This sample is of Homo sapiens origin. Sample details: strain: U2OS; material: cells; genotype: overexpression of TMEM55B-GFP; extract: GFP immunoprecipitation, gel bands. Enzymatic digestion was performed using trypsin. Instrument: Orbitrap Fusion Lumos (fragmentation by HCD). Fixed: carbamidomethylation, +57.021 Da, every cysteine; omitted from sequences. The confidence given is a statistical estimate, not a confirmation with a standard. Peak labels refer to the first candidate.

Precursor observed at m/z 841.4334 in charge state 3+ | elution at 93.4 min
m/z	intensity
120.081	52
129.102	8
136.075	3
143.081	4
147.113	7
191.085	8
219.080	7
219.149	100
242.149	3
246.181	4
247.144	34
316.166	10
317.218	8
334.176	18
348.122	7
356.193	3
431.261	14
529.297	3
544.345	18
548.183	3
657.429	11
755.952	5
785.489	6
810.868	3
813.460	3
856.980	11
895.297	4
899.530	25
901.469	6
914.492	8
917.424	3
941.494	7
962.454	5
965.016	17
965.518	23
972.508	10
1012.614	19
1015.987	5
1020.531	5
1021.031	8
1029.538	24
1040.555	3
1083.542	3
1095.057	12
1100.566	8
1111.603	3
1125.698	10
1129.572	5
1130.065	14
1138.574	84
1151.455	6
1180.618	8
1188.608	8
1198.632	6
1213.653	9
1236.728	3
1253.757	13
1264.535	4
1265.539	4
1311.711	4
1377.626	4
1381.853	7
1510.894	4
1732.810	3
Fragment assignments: y1 +K = 147.113, y2 +V = 246.181, y3 +A = 317.218, y4 +N = 431.261, y5 +L = 544.345, y6 +I = 657.429, y7 +Q = 785.489, y8 +N = 899.530, y9 +L = 1012.614, y10 +L = 1125.698, y11 +Q = 1253.757, y12 +K = 1381.853, y13 +E = 1510.894, y13^2+ = 755.952, y14^2+ +D = 813.460, y15^2+ +S = 856.980, y16^2+ +D = 914.492, y17^2+ +T = 965.016, y18^2+ +E = 1029.538, y19^2+ +M = 1095.057, y20^2+ +S = 1138.574, b2 +FV = 247.144, b3 +S = 334.176, y1-H2O = 129.102, y11-NH3 = 1236.728, y18-H2O^2+ = 1020.531, y18-NH3^2+ = 1021.031, y20-H2O^2+ = 1129.572, b3-H2O = 316.166, a2 = 219.149, int SM-CO = 191.085, int SM = 219.080, int QL = 242.149, int SME = 348.122, int LNQ = 356.193, immonium F = 120.081, y17^2+ M+1 = 965.518, y20-H2O^2+ M+1 = 1130.065
Best match: FVSMETDSDEKQLLNQILNAVK, very strong, 99%
Molecular formula: C109H180N28O38S
Backbone bonds with an ion: 20 of 21
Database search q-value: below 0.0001
From protein: Brefeldin A-inhibited guanine nucleotide-exchange protein 3 (ARFGEF3, Q5TH69)
Protein's organism: Homo sapiens
Order not shown by the fragments: F1-V2